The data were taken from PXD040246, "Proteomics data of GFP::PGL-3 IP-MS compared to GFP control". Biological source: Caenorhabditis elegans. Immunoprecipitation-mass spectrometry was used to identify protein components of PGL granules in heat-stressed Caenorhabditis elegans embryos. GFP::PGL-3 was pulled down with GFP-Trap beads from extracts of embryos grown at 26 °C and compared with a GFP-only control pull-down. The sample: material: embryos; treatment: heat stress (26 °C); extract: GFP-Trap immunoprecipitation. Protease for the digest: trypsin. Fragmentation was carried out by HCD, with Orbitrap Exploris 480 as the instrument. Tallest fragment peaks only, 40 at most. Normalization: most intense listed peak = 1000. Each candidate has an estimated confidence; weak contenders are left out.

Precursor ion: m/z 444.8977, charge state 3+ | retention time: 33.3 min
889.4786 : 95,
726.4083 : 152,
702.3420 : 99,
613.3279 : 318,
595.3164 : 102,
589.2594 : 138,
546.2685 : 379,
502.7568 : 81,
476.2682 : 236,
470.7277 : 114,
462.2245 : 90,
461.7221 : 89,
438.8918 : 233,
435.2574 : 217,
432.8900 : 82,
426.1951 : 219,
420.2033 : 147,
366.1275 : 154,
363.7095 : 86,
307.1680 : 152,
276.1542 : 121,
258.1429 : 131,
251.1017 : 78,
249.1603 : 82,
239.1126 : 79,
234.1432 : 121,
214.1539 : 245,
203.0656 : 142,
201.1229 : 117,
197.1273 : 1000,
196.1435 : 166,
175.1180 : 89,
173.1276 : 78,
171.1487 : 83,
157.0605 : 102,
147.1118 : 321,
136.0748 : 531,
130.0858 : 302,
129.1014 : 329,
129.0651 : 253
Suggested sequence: QISDYLHTVEK (almost certain)
PTMs: none
Formula: C59H93N15O20
Error: -0.6 ppm
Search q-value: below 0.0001
Protein match: RING-type domain-containing protein (C09E7.7, Q9N5Y7)
Protein's organism: Caenorhabditis elegans
Measured neutral mass: 1331.671 Da
Stretches of unproven order: Q1-I2, T8-V9
Peak assignments: [(147.11, "y1"), (276.15, "y2"), (476.27, "y4"), (613.33, "y5"), (307.17, "y5^2"), (726.41, "y6"), (363.71, "y6^2"), (889.48, "y7"), (502.76, "y8^2"), (546.27, "y9^2"), (129.10, "y1-H2O"), (130.09, "y1-NH3"), (258.14, "y2-H2O"), (595.32, "y5-H2O"), (426.20, "b4-H2O"), (589.26, "b5-H2O"), (702.34, "b6-H2O"), (420.20, "b7-H2O^2"), (470.73, "b8-H2O^2"), (214.15, "a2"), (438.89, "parent-H2O^3"), (173.13, "internal-IS-CO"), (201.12, "internal-IS"), (203.07, "internal-SD"), (239.11, "internal-HT"), (366.13, "internal-SDY"), (136.07, "Y immonium")]